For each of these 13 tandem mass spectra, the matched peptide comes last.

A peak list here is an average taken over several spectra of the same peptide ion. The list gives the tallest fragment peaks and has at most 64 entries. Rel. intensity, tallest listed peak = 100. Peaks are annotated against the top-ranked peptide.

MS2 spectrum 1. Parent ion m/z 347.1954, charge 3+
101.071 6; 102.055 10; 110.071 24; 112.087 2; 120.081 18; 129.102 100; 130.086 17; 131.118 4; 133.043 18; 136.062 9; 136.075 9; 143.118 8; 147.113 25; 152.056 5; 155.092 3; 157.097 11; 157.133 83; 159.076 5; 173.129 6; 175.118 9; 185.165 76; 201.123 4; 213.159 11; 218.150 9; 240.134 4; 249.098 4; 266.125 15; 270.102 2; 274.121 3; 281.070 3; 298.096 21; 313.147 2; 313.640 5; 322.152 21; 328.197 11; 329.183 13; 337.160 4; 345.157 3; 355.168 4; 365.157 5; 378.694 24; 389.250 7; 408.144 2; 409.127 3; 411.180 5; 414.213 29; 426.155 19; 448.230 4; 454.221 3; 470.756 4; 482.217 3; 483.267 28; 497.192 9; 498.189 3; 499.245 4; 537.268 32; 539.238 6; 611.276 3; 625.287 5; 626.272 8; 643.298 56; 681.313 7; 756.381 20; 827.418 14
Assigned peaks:
y1 +K 147.113
y2 +A 218.150
y4 +HQ 483.267
y5 +C[Carbamidomethyl] 643.298
y5^2 322.152
y6 +L 756.381
y6^2 378.694
y7 +A 827.418
y7^2 414.213
y8^2 +I 470.756
b2 +VI 213.159
y1-H2O 129.102
y1-NH3 130.086
y2-NH3 201.123
y3-H2O 328.197
y3-NH3 329.183
y5-NH3 626.272
y5-NH3^2 313.640
a2 185.165
internal-HQ 266.125
internal-C[Carbamidomethyl]H-CO 270.102
internal-LC[Carbamidomethyl] 274.121
internal-C[Carbamidomethyl]H 298.096
internal-HQA 337.160
internal-ALC[Carbamidomethyl] 345.157
internal-LC[Carbamidomethyl]H 411.180
internal-C[Carbamidomethyl]HQ 426.155
internal-ALC[Carbamidomethyl]H 482.217
internal-C[Carbamidomethyl]HQA 497.192
internal-LC[Carbamidomethyl]HQ 539.238
imm Q 101.071
imm H 110.071
imm C(cam) 133.043
internal-C[Carbamidomethyl]HQA M+1 498.189
Interpretation: VIALC[Carbamidomethyl]HQAK (confidence 99%)

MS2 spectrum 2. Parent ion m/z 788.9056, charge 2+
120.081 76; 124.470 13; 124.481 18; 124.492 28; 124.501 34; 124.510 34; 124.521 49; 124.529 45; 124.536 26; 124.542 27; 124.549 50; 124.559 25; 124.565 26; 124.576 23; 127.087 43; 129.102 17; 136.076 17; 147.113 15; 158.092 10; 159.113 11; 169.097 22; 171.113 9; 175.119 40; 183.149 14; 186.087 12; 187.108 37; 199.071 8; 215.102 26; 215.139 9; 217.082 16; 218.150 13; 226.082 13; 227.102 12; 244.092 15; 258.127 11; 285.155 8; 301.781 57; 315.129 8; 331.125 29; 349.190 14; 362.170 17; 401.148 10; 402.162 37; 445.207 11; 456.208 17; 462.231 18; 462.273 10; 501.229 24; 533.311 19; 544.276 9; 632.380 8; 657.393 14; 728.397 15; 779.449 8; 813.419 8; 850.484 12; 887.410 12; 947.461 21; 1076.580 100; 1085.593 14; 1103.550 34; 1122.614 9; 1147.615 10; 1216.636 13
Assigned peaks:
y1 +K 147.113
y2 +A 218.150
y3 +M 349.190
y4 +L 462.273
y5 +A 533.311
y6 +V 632.380
y7 +F 779.449
y8 +A 850.484
y10 +PE 1076.580
y11 +A 1147.615
b2 +VS 187.108
b5 +ENA 501.229
y1-H2O 129.102
b2-H2O 169.097
a2 159.113
internal-ENA 315.129
internal-SEN 331.125
internal-SENA 402.162
internal-PEAF 445.207
internal-PEAFV 544.276
imm F 120.081
Interpretation: VSENAPEAFVALMAK (confidence 99%)

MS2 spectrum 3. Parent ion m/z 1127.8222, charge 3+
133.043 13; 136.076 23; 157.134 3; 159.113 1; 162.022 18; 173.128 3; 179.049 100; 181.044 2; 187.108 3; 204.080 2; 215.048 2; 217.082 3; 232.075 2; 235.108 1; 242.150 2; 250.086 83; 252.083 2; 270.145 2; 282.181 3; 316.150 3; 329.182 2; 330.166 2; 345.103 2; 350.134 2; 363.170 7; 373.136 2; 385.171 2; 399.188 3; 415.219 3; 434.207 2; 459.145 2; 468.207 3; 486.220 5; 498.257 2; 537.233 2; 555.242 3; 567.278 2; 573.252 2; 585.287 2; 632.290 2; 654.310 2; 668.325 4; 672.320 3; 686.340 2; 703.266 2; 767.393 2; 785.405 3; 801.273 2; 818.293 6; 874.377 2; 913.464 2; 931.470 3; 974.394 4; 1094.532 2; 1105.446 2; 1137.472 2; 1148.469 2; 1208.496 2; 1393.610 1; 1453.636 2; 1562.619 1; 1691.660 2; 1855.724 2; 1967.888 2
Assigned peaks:
y1 +C[Carbamidomethyl] 179.049
y2 +A 250.086
y3 +I 363.170
y4 +A 434.207
b2 +VS 187.108
b4 +ID 415.219
b9 931.470
b10 +Y 1094.532
b17 1967.888
y2-H2O 232.075
b3-H2O 282.181
b5-H2O 498.257
b6-H2O 585.287
b7-H2O 672.320
b8-H2O 785.405
b9-H2O 913.464
a2 159.113
internal-DT 217.082
internal-YA 235.108
internal-LQ 242.150
internal-SID 316.150
internal-SLQ 329.182
internal-IDT 330.166
internal-NDD 345.103
internal-DYA 350.134
internal-NNDD 459.145
internal-PDFNND 703.266
imm C(cam) 133.043
imm Y 136.076
Interpretation: VSIDTSSLQYENDDLMRPDFNNDDYAIAC[Carbamidomethyl] (confidence 90%)

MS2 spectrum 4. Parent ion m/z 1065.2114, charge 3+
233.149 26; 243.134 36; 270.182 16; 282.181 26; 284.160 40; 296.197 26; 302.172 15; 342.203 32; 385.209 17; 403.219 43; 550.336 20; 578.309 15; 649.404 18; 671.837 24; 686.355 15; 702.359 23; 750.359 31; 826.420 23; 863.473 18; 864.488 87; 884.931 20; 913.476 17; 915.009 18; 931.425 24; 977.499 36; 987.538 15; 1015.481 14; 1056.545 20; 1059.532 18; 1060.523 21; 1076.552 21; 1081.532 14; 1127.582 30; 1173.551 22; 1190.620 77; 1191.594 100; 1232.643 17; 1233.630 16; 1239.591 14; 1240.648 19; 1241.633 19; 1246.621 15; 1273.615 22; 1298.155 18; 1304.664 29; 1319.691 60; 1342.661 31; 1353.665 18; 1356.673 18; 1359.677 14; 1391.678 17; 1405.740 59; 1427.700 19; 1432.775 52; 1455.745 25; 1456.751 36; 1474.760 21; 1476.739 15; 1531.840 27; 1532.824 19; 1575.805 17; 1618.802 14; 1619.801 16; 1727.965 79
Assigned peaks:
y4 578.309
y6 +GD 750.359
y8 +NL 977.499
y9 +V 1076.552
y10 +D 1191.594
y11 +I 1304.664
y13 +GL 1474.760
y14 +T 1575.805
b5 550.336
b6 +V 649.404
b12 1342.661
b12^2 671.837
b13 +L 1455.745
b14 +Y 1618.802
b19^2 1059.532
y6-CH4SO 686.355
y8-CH4SO 913.476
y10-CH4SO 1127.582
y10-H2O 1173.551
y13-H2O 1456.751
b3-H2O 282.181
internal-LID 342.203
b14 M+1 1619.801
Interpretation: VSLIHVDVNYSDLYTGLIDVNLGDM[Oxidation]QKR (confidence 90%)

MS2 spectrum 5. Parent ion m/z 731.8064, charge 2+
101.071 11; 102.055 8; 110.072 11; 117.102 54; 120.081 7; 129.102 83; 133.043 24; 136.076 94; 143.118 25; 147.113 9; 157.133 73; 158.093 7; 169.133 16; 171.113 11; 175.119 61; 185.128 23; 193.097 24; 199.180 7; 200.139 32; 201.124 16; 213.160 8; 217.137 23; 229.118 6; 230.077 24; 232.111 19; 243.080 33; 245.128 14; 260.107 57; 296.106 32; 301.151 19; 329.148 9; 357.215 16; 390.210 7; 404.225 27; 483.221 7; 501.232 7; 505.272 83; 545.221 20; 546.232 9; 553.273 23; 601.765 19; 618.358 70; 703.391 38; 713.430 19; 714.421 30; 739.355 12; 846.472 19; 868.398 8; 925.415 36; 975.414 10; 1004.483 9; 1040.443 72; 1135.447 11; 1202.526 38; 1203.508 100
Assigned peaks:
y1 +R 175.119
y3 +NT 390.210
y4 +Y 553.273
y5 +W 739.355
y6 +E 868.398
y7 +G 925.415
y8 +N[Deamidated] 1040.443
y9 +Y 1203.508
b2 +VC[Carbamidomethyl] 260.107
y1-NH3 158.093
a2 232.111
imm E 102.055
imm C(cam) 133.043
imm Y 136.076
Interpretation: VC[Carbamidomethyl]YN[Deamidated]GEWYNTR (confidence 99%)

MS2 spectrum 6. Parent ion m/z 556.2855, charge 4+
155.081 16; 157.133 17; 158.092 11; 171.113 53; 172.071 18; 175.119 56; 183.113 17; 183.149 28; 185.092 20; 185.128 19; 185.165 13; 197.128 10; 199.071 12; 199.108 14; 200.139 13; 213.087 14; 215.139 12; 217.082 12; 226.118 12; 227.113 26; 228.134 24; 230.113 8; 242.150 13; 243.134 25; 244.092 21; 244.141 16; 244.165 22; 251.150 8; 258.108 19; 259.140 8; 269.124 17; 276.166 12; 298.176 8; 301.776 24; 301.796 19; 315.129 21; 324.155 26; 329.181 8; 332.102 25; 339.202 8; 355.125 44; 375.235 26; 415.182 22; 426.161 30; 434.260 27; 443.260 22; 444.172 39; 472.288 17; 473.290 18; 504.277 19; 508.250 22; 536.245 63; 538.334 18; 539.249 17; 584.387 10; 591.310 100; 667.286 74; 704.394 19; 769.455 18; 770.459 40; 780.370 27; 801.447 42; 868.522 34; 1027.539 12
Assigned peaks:
y1 +R 175.119
y2 +T 276.166
y3 +V 375.235
y4 +E 504.277
y6 +LS 704.394
y9 +PEP 1027.539
b2 +VA 171.113
b3 +A 242.150
b4 +P 339.202
y1-NH3 158.092
y2-NH3 259.140
internal-PLS 298.176
internal-PEP 324.155
internal-IHQE 508.250
Interpretation: VAAPDHPIHQEPEPLSEVTR (confidence 99%)

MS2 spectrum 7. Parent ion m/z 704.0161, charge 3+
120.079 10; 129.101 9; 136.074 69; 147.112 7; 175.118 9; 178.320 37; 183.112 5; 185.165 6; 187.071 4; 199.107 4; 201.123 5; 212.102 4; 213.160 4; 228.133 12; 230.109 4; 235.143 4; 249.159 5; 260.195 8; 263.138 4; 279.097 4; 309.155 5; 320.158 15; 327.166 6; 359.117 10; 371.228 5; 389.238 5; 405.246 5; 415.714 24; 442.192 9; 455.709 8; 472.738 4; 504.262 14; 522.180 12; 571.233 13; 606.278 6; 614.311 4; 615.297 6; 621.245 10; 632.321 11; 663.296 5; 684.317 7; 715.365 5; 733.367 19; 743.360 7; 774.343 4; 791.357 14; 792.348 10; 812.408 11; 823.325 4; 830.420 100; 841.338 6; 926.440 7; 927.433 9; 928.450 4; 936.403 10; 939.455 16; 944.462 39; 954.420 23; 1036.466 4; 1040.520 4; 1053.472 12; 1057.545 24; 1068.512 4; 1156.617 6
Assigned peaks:
y1 +K 147.112
y2 +L 260.195
y3 +E 389.238
y4 +D 504.262
y5 +Q 632.321
y6 +T 733.367
y7 +P 830.420
y7^2 415.714
y8 +N 944.462
y8^2 472.738
y9 +L 1057.545
y10 +V 1156.617
b3 +VGY 320.158
b6 +IN[Deamidated]D 663.296
b7 +Q 791.357
b8 +Y 954.420
b9 +V 1053.472
y3-H2O 371.228
y5-H2O 614.311
y5-NH3 615.297
y6-H2O 715.365
y7-H2O 812.408
y8-H2O 926.440
y8-NH3 927.433
y9-NH3 1040.520
b8-H2O 936.403
b9-NH3 1036.466
a2 129.101
internal-VL-CO 185.165
internal-PT 199.107
internal-NP 212.102
internal-VL 213.160
internal-LN 228.133
internal-TQ 230.109
internal-YV-CO 235.143
internal-YV 263.138
internal-PTQ-H2O 309.155
internal-PTQ 327.166
internal-N[Deamidated]DQ 359.117
internal-PTQD 442.192
internal-N[Deamidated]DQY 522.180
internal-PTQDE 571.233
internal-PTQDEL 684.317
imm Y 136.074
b7 M+1 792.348
y8-NH3 M+1 928.450
Interpretation: VGYIN[Deamidated]DQYVLNPTQDELK (confidence 99%)

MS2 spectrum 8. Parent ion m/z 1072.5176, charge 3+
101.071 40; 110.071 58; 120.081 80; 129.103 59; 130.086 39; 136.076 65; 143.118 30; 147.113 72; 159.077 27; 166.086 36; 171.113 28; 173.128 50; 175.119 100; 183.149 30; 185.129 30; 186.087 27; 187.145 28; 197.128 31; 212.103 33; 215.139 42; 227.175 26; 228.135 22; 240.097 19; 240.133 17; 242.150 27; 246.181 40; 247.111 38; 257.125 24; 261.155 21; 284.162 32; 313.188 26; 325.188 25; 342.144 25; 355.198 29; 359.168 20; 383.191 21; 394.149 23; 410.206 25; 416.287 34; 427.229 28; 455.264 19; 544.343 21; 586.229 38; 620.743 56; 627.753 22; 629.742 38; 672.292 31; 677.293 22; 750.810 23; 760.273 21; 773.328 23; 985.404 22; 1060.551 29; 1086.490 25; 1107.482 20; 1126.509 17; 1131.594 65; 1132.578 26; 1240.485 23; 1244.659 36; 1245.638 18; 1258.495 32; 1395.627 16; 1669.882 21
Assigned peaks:
y1 +K 147.113
y2 +V 246.181
y4 +GL 416.287
y5 +Q 544.343
y9 1060.551
y10 +A 1131.594
y11 +L 1244.659
b2 +VM[Oxidation] 247.111
b3 +M[Oxidation] 394.149
b7 760.273
b10 +GPA 985.404
b12^2 +EG 586.229
b13 +S 1258.495
b13^2 629.742
b15^2 +IE 750.810
y1-H2O 129.103
y1-NH3 130.086
b13-H2O 1240.485
b13-H2O^2 620.743
b14-H2O^2 677.293
internal-QQGL 427.229
imm Q 101.071
imm H 110.071
y10 M+1 1132.578
Interpretation: VM[Oxidation]M[Oxidation]GDGHGPAEGSIEASLTVLAEMQQQGLVK (confidence 90%)

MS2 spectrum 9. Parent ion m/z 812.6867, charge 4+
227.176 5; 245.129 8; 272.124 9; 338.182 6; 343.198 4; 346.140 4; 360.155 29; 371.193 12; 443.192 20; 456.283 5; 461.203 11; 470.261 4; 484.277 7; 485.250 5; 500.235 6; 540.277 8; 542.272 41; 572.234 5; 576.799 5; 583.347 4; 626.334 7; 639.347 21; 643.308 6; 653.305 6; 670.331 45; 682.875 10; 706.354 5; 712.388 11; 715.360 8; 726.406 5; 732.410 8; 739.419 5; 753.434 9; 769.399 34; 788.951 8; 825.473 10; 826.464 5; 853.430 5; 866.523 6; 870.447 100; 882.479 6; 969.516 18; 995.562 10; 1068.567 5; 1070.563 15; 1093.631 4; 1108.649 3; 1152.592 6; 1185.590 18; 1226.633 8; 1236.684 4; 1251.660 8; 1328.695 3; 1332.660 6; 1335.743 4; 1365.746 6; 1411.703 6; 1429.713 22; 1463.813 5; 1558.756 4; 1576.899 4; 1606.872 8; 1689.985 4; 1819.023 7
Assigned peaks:
y2 +YR 338.182
y3 +F 485.250
y4 +G 542.272
y5 +Q 670.331
y6 +V 769.399
y7 +T 870.447
y8 +V 969.516
y9 +T 1070.563
y10 +D 1185.590
y11 +F 1332.660
y12 +P 1429.713
y12^2 715.360
y13 +E 1558.756
b5 484.277
b6 +V 583.347
b7 +E 712.388
b8 +L 825.473
b13^2 682.875
b14 +V 1463.813
b14^2 732.410
b15 +L 1576.899
b15^2 788.951
b16 +I 1689.985
b17 +E 1819.023
y5-NH3 653.305
y12-H2O 1411.703
y12-H2O^2 706.354
a5 456.283
internal-LI 227.176
internal-PF 245.129
internal-N[Deamidated]GV 272.124
internal-PFD 360.155
internal-N[Deamidated]GVV 371.193
internal-PFDT 461.203
internal-PKDQA 540.277
internal-PKDQAV 639.347
b8 M+1 826.464
Interpretation: VIN[Deamidated]GVVELPKDQAVLIEPFDTVTVQGFYR (confidence 99%)

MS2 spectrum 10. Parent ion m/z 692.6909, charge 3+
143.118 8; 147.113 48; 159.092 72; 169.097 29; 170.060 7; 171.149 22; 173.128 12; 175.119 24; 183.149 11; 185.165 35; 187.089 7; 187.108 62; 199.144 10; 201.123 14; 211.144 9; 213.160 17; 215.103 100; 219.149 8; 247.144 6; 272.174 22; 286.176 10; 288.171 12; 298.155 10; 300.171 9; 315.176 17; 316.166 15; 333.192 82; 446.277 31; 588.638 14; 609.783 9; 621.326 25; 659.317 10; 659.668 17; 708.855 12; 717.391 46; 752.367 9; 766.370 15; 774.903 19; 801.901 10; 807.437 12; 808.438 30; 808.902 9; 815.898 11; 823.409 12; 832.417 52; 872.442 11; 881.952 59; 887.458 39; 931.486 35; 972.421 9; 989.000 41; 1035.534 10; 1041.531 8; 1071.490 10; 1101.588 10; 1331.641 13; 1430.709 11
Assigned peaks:
y1 +K 147.113
y2 +W 333.192
y3 +L 446.277
y6 +DFV 807.437
y8 +PM 1035.534
y11^2 +KRN 717.391
y12^2 +D 774.903
y13^2 +D 832.417
y14^2 +V 881.952
y15^2 +V 931.486
y15^3 621.326
y16^2 +D 989.000
y16^3 659.668
b2 +VD 215.103
b9 1041.531
b13^2 766.370
b14^2 +V 815.898
b15^2 +L 872.442
y2-H2O 315.176
y2-NH3 316.166
y13-H2O^2 823.409
a2 187.108
a3 286.176
internal-VV-CO 171.149
internal-VL-CO 185.165
internal-VV 199.144
internal-VL 213.160
internal-FV-CO 219.149
internal-FV 247.144
internal-LW-CO 272.174
internal-LW 300.171
imm W 159.092
Interpretation: VDVVDDKRNPMDFVLWK (confidence 99%)

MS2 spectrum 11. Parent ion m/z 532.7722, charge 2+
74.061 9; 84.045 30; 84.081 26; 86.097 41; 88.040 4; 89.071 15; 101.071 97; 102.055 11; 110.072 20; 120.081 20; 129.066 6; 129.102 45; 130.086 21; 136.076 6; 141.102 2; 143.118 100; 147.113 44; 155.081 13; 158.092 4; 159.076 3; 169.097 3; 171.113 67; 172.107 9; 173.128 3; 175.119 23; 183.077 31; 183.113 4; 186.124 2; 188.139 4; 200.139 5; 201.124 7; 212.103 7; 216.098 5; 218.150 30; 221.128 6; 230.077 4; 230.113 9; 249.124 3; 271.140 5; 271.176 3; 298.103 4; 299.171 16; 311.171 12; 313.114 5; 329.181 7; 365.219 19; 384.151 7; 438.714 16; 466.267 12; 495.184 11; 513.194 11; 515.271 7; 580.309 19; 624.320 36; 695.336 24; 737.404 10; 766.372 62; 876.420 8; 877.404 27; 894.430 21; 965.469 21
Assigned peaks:
y1 +K 147.113
y2 +A 218.150
y3 +F 365.219
y4 +T 466.267
y5 +N 580.309
y6 +D 695.336
y7 +A 766.372
y8 +Q 894.430
y9 +A 965.469
b2 +VA 171.113
b3 +Q 299.171
y1-H2O 129.102
y1-NH3 130.086
y2-H2O 200.139
y2-NH3 201.124
y8-H2O 876.420
y8-NH3 877.404
y8-H2O^2 438.714
a2 143.118
a3 271.176
internal-NT 216.098
internal-TF-CO 221.128
internal-DN 230.077
internal-TF 249.124
internal-AQA 271.140
imm T 74.061
imm Q-NH3 84.045
imm K-NH3 84.081
imm D 88.040
imm Q 101.071
imm F 120.081
Interpretation: VAQADNTFAK (confidence 99%)

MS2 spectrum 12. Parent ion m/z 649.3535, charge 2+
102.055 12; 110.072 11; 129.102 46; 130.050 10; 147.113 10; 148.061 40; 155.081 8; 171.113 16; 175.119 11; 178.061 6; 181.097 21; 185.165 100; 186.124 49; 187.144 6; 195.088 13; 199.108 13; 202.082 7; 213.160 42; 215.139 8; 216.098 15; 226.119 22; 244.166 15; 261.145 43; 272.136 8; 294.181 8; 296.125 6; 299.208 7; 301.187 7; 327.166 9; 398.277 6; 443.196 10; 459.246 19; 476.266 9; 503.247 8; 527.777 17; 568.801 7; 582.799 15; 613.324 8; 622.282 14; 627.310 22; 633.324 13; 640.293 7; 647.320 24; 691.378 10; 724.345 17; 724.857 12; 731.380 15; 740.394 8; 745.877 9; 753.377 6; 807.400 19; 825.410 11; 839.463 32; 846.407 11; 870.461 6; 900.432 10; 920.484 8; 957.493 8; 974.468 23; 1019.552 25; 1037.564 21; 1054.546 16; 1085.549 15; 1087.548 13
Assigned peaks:
y1 +E 148.061
y2 +L 261.145
y4 +PT 459.246
y8 900.432
y10 +GK 1085.549
b2 +VL 213.160
b4 +GK 398.277
b8 839.463
b10 +PT 1037.564
y1-H2O 130.050
b10-H2O 1019.552
a2 185.165
internal-LGK 299.208
internal-PQT 327.166
internal-PQTDPT 640.293
imm E 102.055
Interpretation: VLGKPQTDPTLE (confidence 90%)

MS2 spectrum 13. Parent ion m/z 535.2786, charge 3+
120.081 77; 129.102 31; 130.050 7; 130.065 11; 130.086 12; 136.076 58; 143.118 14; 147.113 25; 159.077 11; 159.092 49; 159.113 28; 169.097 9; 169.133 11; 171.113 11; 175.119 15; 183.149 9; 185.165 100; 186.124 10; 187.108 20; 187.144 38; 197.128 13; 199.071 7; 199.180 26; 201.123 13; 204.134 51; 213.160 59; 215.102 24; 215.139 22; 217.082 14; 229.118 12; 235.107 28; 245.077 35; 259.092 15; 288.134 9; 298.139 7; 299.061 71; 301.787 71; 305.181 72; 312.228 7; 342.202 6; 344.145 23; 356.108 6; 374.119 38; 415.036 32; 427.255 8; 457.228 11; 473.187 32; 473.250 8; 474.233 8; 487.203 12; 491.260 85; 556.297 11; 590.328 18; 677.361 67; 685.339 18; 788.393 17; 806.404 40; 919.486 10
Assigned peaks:
y1 +K 147.113
y2 +G 204.134
y3 +T 305.181
y4 +W 491.260
y5 +V 590.328
y6 +S 677.361
y7 +E 806.404
y8 +L 919.486
b2 +VI 213.160
b3 +V 312.228
b4 +D 427.255
b5 +E 556.297
b6 +E 685.339
y1-H2O 129.102
y1-NH3 130.086
y2-H2O 186.124
y2-NH3 187.108
y4-H2O 473.250
y4-NH3 474.233
y7-H2O 788.393
a2 185.165
internal-TG 159.077
internal-ES-H2O 199.071
internal-VD 215.102
internal-ES 217.082
internal-DE 245.077
internal-EE 259.092
internal-WT 288.134
internal-VDE 344.145
internal-DEE-H2O 356.108
internal-DEE 374.119
internal-IVDE 457.228
internal-VDEE 473.187
internal-DEEL 487.203
imm W 159.092
Interpretation: VIVDEELESVWTGK (confidence 99%)

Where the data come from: Organism: Escherichia coli. The fragments were produced by HCD.